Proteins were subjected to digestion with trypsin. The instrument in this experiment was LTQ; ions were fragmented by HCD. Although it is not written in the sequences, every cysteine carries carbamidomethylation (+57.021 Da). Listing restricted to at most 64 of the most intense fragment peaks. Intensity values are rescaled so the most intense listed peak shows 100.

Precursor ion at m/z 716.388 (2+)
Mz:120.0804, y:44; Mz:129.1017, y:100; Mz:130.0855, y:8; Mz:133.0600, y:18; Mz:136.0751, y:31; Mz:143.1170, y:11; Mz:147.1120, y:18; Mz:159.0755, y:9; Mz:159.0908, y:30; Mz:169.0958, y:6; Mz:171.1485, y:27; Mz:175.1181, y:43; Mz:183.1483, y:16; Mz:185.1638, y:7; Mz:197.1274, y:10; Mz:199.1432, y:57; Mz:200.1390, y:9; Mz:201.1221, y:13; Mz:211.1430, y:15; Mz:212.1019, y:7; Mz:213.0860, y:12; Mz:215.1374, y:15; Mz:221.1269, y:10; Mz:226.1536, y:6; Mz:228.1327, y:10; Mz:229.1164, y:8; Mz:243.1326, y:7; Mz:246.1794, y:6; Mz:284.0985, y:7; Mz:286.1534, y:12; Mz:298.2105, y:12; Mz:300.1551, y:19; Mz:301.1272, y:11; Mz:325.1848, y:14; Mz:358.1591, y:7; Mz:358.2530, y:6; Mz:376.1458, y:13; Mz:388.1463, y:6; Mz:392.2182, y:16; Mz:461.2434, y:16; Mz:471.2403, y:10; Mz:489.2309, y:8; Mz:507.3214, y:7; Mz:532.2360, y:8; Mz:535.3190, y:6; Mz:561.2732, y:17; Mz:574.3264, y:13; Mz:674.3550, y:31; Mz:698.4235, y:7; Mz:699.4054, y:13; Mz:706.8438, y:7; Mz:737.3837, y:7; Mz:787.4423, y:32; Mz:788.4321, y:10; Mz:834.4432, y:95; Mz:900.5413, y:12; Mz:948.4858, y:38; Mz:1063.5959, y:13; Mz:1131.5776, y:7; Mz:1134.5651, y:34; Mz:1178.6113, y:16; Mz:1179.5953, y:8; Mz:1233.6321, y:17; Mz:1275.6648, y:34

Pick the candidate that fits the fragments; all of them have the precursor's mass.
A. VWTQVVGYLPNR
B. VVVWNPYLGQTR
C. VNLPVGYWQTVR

Answer: B

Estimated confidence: almost certain, 99%
Annotated peaks:
136.0751  imm. Y
159.0908  imm. W
171.1485  a2
175.1181  y1
199.1432  b2
298.2105  b3
461.2434  y4
574.3264  y5
737.3837  y6
834.4432  y7
948.4858  y8
1134.5651  y9
1233.6321  y10